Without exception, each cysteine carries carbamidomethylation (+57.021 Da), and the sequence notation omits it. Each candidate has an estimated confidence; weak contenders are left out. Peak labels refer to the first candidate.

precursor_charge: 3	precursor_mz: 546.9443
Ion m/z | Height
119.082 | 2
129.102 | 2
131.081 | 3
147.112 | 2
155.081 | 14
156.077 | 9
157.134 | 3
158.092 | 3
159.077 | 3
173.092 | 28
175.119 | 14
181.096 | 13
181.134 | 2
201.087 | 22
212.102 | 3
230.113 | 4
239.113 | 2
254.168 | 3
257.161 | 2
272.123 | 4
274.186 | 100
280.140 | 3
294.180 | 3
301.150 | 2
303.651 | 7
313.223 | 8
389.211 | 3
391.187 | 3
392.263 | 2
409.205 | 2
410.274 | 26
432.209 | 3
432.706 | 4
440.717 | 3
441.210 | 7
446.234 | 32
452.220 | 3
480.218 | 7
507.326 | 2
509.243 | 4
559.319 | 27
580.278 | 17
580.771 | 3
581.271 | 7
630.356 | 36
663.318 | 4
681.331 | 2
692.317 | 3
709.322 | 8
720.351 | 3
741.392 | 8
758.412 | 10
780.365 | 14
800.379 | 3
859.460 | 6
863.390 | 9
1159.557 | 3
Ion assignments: 175.119: y1 +R; 274.186: y2 +V; 389.211: y3 +D; 446.234: y4 +G; 559.319: y5 +L; 630.356: y6 +A; 758.412: y7 +Q; 859.460: y8 +T; 201.087: b2 +AE; 272.123: b3 +A; 480.218: b5 +AH; 581.271: b6 +T; 709.322: b7 +Q; 780.365: b8 +A; 441.210: b9 2+ +T; 158.092: y1-NH3; 257.161: y2-NH3; 741.392: y7-NH3; 863.390: b9-H2O; 432.209: b9-H2O 2+; 173.092: a2; 681.331: a7; 212.102: internal TQ-H2O; 230.113: internal TQ; 239.113: internal HT; 280.140: internal AAH; 301.150: internal TQA
Candidates, best first:
1. AEAAHTQATQALGDVR (high, 99%)
Mods: none
Error: -0.7 ppm
Intensity explained: 69%
Bond coverage: 13 of 15
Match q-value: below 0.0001
Residues whose order the peaks leave open: A1-E2, A4-H5

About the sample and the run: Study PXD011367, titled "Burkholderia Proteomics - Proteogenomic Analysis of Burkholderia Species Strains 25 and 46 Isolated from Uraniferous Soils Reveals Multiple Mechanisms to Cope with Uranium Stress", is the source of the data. The sample was prepared from Burkholderia sp. H5.7(2011). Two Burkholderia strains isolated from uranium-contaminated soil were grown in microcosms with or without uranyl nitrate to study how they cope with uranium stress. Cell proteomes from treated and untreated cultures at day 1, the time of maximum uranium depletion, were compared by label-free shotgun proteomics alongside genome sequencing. Conditions of this sample: strain: SRS-46; genome: SAMN08567954; material: cells; treatment: untreated (no uranium); dose: 0 µM uranium; time: 1 day; medium: 4 M medium with 0.04% yeast extract. Peptides were generated by digestion with trypsin. MS used: Q Exactive.